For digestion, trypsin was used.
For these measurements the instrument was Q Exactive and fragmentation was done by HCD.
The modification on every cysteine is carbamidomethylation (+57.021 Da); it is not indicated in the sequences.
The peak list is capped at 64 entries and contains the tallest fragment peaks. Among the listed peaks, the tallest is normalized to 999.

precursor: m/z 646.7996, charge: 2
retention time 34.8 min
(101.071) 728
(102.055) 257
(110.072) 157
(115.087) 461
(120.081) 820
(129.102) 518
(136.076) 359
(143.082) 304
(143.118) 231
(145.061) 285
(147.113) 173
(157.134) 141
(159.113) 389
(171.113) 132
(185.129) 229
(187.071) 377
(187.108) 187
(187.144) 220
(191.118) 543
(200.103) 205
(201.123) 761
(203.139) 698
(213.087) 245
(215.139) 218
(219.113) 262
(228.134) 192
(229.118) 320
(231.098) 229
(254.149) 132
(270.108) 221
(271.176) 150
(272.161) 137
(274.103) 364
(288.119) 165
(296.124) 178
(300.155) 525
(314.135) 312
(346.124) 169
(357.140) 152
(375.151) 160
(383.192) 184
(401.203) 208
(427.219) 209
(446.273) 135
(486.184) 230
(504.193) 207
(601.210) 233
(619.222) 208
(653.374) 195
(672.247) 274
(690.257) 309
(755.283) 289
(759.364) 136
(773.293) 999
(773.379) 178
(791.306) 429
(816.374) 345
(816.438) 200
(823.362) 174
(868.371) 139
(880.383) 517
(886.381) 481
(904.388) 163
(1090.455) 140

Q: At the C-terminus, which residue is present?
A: Residue: alanine (A).

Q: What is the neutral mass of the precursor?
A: Neutral mass = 2 × (m/z − 1.00728) = 1291.585 Da.

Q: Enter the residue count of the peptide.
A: The peptide is 13 residues long.

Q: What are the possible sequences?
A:
#1 SGETEDATIADIA	confident, 99%

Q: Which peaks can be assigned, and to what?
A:
mz,ion
773.293,b8-H2O
203.139,y2
300.155,y3-H2O
886.381,b9-H2O
791.306,b8
274.103,b3
690.257,b7
145.061,b2
672.247,b7-H2O
102.055,imm(E)
601.210,b6-H2O
486.184,b5-H2O
185.129,y2-H2O
270.108,internal GET-H2O
619.222,b6
401.203,internal DATI
504.193,b5
346.124,internal TED
288.119,internal GET
904.388,b9
375.151,b4
357.140,b4-H2O
1090.455,b11

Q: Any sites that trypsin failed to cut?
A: Count: 0.

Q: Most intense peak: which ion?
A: The peak at m/z 773.293 comes from b8-H2O, that is, the first 8 residues (SGETEDAT), charge 1+ after loss of water.

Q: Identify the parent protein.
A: Enolase (eno, A3DBQ5, Acetivibrio thermocellus), residues 371 to 383.

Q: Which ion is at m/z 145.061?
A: The signal at m/z 145.061 corresponds to b2, namely the first 2 residues (SG), charge 1+.